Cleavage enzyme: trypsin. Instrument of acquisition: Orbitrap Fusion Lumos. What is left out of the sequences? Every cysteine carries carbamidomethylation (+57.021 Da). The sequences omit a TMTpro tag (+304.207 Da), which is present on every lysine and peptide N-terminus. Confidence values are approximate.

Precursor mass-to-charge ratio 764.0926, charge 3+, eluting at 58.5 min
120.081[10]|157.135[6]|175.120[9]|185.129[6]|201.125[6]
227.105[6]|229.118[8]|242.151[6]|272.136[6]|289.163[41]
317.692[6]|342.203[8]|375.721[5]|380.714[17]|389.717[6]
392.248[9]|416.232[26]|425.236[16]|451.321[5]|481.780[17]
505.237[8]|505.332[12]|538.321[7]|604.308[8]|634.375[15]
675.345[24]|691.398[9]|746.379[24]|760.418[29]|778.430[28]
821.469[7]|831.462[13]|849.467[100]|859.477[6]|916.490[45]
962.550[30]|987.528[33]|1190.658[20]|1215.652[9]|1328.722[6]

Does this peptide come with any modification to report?
No, none to report.

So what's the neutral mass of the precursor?
The expression (m/z − 1.00728) × 3 evaluates to 2289.256 Da.

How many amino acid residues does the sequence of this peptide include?
Its length is 20 residues.

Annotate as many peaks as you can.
{"internal AI-CO": 157.135, "y1": 175.120, "internal AI": 185.129, "internal VT": 201.125, "internal LD": 229.118, "internal IAG": 242.151, "y2-NH3": 272.136, "y2": 289.163, "internal ILD": 342.203, "b1": 392.248, "y4": 505.237, "b2": 505.332, "y5": 604.308, "b3": 634.375, "y6": 675.345, "b4": 691.398, "y7": 746.379, "b5-H2O": 760.418, "b5": 778.430, "a6": 821.469, "b6-H2O": 831.462, "b6": 849.467, "y9": 916.490, "b7": 962.550, "y10": 987.528, "b9": 1190.658, "y13": 1328.722}

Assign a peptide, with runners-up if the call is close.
{"SIEGSAILDIAGLAAVTDNR": 0.99}

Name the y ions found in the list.
y1, y2, y4, y5, y6, y7, y9, y10 and y13.